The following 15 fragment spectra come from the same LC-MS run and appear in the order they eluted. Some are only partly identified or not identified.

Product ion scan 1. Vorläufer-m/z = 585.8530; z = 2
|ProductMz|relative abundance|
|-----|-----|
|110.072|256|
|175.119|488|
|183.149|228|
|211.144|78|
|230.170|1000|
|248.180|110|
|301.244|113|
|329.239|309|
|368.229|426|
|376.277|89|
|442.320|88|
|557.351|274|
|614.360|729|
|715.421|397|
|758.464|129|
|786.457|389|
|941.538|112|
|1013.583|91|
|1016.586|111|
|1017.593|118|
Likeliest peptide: [TMT6plex]-VLDTGAPIR - 99%
Marked peaks:
175.119  y1
183.149  internal-PI-CO
211.144  internal-PI
230.170  tag ion
301.244  a1
329.239  b1
368.229  y3-NH3
442.320  b2
557.351  b3
614.360  y6
715.421  b5
758.464  a6
786.457  b6

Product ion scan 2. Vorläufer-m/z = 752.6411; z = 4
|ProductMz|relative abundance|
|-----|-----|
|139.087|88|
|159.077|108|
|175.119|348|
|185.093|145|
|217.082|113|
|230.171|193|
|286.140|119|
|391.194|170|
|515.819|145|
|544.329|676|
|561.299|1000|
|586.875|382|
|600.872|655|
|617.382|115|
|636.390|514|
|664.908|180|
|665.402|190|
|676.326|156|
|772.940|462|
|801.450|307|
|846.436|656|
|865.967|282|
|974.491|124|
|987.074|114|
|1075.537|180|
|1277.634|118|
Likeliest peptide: [TMT6plex]-VDK[TMT6plex]GTAGLAGTDGETTTQGLDGLSER - 99%
Marked peaks:
159.077  internal-GT
175.119  y1
217.082  internal-TD
230.171  tag ion
286.140  internal-GLD
391.194  y3
515.819  b6(2+)
544.329  b7(2+)
561.299  y5
600.872  b8(2+)
636.390  b9(2+)
664.908  b10(2+)
676.326  y6
772.940  b12(2+)
801.450  b13(2+)
846.436  y8
865.967  b14(2+)
974.491  y9
1075.537  y10
1277.634  y12

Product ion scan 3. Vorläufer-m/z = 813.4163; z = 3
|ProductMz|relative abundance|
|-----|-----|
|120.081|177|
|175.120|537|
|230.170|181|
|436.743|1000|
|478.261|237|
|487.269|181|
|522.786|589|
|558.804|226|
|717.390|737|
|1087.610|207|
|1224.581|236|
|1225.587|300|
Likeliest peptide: [TMT6plex]-RGTGGVDTAAVGSTFDISNLDR - 90%
Marked peaks:
120.081  Imm-F
175.120  y1
230.170  tag ion
436.743  b7(2+)
478.261  b8-H2O(2+)
487.269  b8(2+)
522.786  b9(2+)
717.390  y6
1224.581  y11
1225.587  y11 isotope

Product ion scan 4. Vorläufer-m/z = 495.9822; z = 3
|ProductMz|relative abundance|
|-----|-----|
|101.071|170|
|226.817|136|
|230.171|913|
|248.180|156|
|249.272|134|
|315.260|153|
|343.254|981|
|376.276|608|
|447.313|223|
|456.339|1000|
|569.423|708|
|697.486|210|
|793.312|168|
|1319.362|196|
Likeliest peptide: [TMT6plex]-IILQIDNAK[TMT6plex] - 99%
Marked peaks:
101.071  Imm-Q
230.171  tag ion
315.260  a1
343.254  b1
376.276  y1
447.313  y2
456.339  b2
569.423  b3
697.486  b4

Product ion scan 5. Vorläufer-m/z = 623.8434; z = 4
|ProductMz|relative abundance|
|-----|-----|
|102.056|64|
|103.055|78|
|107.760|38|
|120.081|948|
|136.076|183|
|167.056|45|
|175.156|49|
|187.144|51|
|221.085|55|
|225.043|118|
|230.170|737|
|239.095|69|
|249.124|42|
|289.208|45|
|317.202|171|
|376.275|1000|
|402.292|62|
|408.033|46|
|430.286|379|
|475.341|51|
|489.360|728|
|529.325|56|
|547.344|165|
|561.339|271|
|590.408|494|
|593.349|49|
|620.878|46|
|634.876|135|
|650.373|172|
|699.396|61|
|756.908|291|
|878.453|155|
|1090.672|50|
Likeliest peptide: [TMT6plex]-SIYGNK[TMT6plex]FEDENFTLK[TMT6plex] - 99%
Marked peaks:
102.056  Imm-E
120.081  Imm-F
136.076  Imm-Y
230.170  tag ion
249.124  internal-FT
289.208  a1
317.202  b1
376.275  y1
402.292  a2
430.286  b2
489.360  y2
561.339  b6(2+)
590.408  y3
593.349  b3
634.876  b7(2+)
650.373  b4
699.396  b8(2+)
756.908  b9(2+)
878.453  b11(2+)

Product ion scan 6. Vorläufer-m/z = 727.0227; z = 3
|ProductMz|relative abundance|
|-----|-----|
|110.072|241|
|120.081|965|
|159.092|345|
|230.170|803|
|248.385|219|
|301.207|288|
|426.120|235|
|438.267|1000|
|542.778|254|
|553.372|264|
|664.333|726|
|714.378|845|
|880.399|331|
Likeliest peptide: [TMT6plex]-AHFEQWGTLTDC[Carbamidomethyl]VVMR - 90%
Marked peaks:
110.072  Imm-H
120.081  Imm-F
159.092  Imm-W
230.170  tag ion
301.207  b1
438.267  b2
664.333  y5
714.378  b4
880.399  y7

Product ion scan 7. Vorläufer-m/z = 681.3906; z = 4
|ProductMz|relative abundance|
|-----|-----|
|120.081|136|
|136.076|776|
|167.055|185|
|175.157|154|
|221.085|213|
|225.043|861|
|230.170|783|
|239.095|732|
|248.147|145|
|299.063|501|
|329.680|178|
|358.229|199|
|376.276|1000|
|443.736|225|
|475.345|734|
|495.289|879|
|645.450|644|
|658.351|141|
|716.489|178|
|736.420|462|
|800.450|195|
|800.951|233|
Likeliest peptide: [TMT6plex]-QHYIDLK[TMT6plex]DQPFYAGLVK[TMT6plex] - 99%
Marked peaks:
120.081  Imm-F
136.076  Imm-Y
230.170  tag ion
248.147  b2(2+)
329.680  b3(2+)
358.229  b1
376.276  y1
443.736  b5(2+)
475.345  y2
495.289  b2
645.450  y4
658.351  b3
716.489  y5
736.420  b8(2+)
800.450  b9(2+)
800.951  b9(2+) isotope

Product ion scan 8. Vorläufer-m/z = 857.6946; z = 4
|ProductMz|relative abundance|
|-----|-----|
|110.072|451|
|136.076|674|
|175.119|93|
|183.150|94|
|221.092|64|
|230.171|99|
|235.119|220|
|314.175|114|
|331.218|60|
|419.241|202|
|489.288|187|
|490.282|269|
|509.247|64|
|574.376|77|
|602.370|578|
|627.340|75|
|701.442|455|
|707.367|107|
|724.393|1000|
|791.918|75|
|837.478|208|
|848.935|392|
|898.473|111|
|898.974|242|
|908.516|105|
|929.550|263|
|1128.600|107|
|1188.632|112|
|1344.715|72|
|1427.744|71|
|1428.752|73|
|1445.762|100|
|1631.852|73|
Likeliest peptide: [TMT6plex]-TTGIVLDSGDGVSH[Oxidation]NVPIYEGYALPHAIMR - 70% or [TMT6plex]-TTGIVLDSGDGVSHNVP[Oxidation]IYEGYALPHAIMR - 20%
The peaks do not settle the modification site.
Marked peaks under the best match:
110.072  Imm-H
136.076  Imm-Y
175.119  y1
221.092  internal-GY
230.171  tag ion
235.119  internal-PH
314.175  y5(2+)
331.218  b1
419.241  y3
489.288  b3
490.282  y4
574.376  a4
602.370  b4
627.340  y5
701.442  b5
707.367  y6-NH3
724.393  y6
837.478  y7
908.516  y8
929.550  b7
1128.600  y10
1188.632  b10
1344.715  b12

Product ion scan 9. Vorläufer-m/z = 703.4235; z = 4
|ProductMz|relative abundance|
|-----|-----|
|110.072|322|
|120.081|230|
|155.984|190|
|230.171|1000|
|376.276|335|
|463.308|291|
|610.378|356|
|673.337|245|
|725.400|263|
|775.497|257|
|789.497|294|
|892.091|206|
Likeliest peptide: [TMT6plex]-K[TMT6plex]LDK[TMT6plex]EYLPIGGLADFSK[TMT6plex] - 90%
Marked peaks:
120.081  Imm-F
230.171  tag ion
376.276  y1
463.308  y2
610.378  y3
725.400  y4
789.497  b7(2+)

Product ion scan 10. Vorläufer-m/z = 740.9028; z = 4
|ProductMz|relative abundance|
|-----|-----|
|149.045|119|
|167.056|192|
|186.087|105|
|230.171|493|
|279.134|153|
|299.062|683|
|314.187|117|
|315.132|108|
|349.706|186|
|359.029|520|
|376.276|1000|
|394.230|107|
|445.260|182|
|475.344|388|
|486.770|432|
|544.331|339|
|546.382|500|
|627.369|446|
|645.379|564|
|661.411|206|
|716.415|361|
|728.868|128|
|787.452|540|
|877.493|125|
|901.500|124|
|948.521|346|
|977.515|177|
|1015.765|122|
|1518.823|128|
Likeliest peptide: [TMT6plex]-GGTVTAANASGVSDGAAAVIIASEDAVK[TMT6plex] - 90%
Marked peaks:
186.087  internal-AN
230.171  tag ion
315.132  internal-DGAA
376.276  y1
445.260  b3
475.344  y2
544.331  b4
546.382  y3
627.369  b5-H2O
645.379  b5
661.411  y4
716.415  b6
787.452  b7
877.493  y6
901.500  b8
948.521  y7

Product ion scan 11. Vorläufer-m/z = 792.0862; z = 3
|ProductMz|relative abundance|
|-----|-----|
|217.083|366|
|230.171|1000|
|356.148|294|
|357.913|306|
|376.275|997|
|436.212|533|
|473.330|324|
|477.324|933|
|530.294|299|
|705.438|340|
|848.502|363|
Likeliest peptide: [TMT6plex]-HYPEDVSEELIQDITK[TMT6plex] - 90%
Marked peaks:
217.083  internal-SE
230.171  tag ion
376.275  y1
436.212  b5(2+)
477.324  y2
530.294  b2
705.438  y4

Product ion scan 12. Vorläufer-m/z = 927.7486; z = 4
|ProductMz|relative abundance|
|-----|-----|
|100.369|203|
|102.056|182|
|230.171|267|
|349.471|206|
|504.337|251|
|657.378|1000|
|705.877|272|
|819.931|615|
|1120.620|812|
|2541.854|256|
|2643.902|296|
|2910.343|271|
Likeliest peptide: [TMT6plex]-ALQDPHVAAFMVEPIQGEAGVVVPDAGYLQK[TMT6plex] - 60%
Marked peaks:
102.056  Imm-E
230.171  tag ion
504.337  y2
657.378  b4
705.877  b11(2+)
819.931  b13(2+)
1120.620  y8

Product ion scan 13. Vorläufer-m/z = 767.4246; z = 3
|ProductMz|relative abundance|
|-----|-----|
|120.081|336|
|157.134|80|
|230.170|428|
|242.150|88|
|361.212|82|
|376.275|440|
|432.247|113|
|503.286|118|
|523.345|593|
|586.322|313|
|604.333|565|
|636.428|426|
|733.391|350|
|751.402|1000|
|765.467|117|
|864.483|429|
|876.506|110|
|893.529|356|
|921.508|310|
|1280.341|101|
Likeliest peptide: [TMT6plex]-MAATFIGNSTAIQELFK[TMT6plex] - 99%
Marked peaks:
120.081  Imm-F
230.170  tag ion
242.150  internal-IQ
361.212  b1
376.275  y1
432.247  b2
503.286  b3
523.345  y2
586.322  b4-H2O
604.333  b4
636.428  y3
733.391  b5-H2O
751.402  b5
765.467  y4
864.483  b6
876.506  y5-NH3
893.529  y5
921.508  b7

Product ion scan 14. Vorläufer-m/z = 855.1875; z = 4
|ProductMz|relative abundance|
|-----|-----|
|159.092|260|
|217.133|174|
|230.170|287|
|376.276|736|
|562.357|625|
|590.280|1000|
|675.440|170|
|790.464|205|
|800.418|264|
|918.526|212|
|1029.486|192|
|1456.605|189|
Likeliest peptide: [TMT6plex]-NMDPLNDNVTALLNNSSNPFVQDLWK[TMT6plex] - 90%
Marked peaks:
159.092  Imm-W
230.170  tag ion
376.276  y1
562.357  y2
590.280  b3
675.440  y3
790.464  y4
800.418  b5
918.526  y5
1029.486  b7

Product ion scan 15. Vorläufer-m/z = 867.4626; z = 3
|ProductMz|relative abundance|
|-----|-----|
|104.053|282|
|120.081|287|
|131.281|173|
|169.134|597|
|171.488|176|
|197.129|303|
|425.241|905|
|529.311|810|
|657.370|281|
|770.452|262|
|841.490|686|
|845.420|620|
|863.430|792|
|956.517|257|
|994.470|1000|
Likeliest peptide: [TMT6plex]-DGSISSSMPVLDLIDAIQPGSIR - 90%
Marked peaks:
104.053  Imm-M
169.134  internal-PV-CO
197.129  internal-PV
425.241  internal-PVLD
529.311  y5
657.370  y6
770.452  y7
841.490  y8
845.420  b7-H2O
863.430  b7
956.517  y9
994.470  b8

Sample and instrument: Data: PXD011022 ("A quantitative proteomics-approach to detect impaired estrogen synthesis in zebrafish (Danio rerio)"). This sample is of Danio rerio origin. Digestion enzyme: trypsin. Recorded on Q Exactive.